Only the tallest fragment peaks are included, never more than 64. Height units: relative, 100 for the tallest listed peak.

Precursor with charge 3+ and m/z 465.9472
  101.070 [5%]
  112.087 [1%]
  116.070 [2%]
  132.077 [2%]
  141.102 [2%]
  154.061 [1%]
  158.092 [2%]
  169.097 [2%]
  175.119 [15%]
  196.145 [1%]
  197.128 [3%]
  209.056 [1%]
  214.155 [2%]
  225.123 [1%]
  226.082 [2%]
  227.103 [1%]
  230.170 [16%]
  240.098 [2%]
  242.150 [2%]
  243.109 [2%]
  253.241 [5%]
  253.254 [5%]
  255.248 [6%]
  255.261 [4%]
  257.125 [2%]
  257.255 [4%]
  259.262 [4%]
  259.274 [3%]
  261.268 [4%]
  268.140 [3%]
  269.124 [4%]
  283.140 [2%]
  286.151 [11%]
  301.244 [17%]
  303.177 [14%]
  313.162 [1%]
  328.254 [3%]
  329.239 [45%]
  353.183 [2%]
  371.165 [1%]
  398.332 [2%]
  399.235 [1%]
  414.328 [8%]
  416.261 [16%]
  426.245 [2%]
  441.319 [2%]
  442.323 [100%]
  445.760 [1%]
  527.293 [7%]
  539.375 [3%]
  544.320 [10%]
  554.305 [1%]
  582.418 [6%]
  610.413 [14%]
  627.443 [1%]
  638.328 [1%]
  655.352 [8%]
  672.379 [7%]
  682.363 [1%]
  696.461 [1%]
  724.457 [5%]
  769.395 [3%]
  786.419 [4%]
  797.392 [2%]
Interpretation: (+229.16)-VLPANQQIQR
P(correct): 99%
Other possibilities: none found
Mods: a TMT 6/10/11-plex tag on the N-terminus
Molecular formula: C58[13C]4H107N18[15N]O17
Calculated mass: 1394.8197 Da
Mass error: +0.1 ppm
Explained intensity: 81%
From protein: Uncharacterized protein (MGAL_10B016697, A0A8B6FPE6)
Location: 104-113
Protein's organism: Mytilus galloprovincialis
Precursor neutral mass: 1394.820 Da
Stretches of unproven order: none
Annotation:
- 175.12: y1
- 303.18: y2
- 416.26: y3
- 544.32: y4
- 672.38: y5
- 786.42: y6
- 329.24: b1
- 442.32: b2
- 539.38: b3
- 610.41: b4
- 724.46: b5
- 158.09: y1-NH3
- 286.15: y2-NH3
- 399.24: y3-NH3
- 527.29: y4-NH3
- 655.35: y5-NH3
- 769.40: y6-NH3
- 301.24: a1
- 414.33: a2
- 582.42: a4
- 696.46: a5
- 141.10: int PA-CO
- 169.10: int PA
- 214.16: int QI-CO
- 242.15: int QI
- 243.11: int NQ
- 257.13: int QQ
- 283.14: int PAN
- 371.17: int NQQ
- 101.07: Q immonium
- 112.09: R-NH3 immonium
- 230.17: whole tag

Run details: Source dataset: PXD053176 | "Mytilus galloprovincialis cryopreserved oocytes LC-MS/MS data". Species: Mytilus galloprovincialis. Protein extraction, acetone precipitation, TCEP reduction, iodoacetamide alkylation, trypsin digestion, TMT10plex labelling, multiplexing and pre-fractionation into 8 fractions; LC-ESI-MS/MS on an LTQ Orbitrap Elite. Sample conditions: material: oocytes; multiplexed conditions: seawater control, DMSO 1.5 M, ethylene glycol 1.5 M, each cryoprotectant with flash freezing or monitored slow freezing; fraction: 5. Peptides were produced with trypsin as the protease. Instrument used: LTQ Orbitrap Elite.